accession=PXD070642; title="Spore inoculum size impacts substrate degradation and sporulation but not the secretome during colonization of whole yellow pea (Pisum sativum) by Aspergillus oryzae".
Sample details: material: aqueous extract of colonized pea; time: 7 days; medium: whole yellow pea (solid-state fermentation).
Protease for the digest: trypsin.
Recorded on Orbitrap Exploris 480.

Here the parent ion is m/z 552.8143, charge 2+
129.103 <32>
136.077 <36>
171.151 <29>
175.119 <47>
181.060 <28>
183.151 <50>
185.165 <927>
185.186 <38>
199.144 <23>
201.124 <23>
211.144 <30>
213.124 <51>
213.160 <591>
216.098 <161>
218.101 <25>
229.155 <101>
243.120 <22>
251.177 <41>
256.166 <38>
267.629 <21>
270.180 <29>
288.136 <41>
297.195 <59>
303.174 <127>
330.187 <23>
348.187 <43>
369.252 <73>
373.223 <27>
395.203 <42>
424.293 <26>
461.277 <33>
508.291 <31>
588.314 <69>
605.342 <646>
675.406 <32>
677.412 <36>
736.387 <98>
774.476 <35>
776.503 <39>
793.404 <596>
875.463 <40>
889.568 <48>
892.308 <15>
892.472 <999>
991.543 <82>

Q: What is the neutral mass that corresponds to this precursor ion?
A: A neutral mass of 1103.614 Da follows from (m/z − 1.00728) × 2.

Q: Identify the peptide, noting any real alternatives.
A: {"IVVGMPIYGR": "99%"}

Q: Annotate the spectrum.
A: imm Y at 136.077; internal VV-CO at 171.151; y1 at 175.119; internal PI-CO at 183.151; a2 at 185.165; internal VV at 199.144; internal PI at 211.144; b2 at 213.160; internal VVG at 256.166; internal VGM at 288.136; y5 2+ at 303.174; b4 at 369.252; y3 at 395.203; y4 at 508.291; y5-NH3 at 588.314; y5 at 605.342; y6 at 736.387; y7 at 793.404; y8 at 892.472; y9 at 991.543

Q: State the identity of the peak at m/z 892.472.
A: You are looking at y8 at m/z 892.472, which corresponds to the last 8 residues (VGMPIYGR), charge 1+.

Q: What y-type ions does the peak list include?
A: y1, y3, y4, y5, y6, y7, y8 and y9.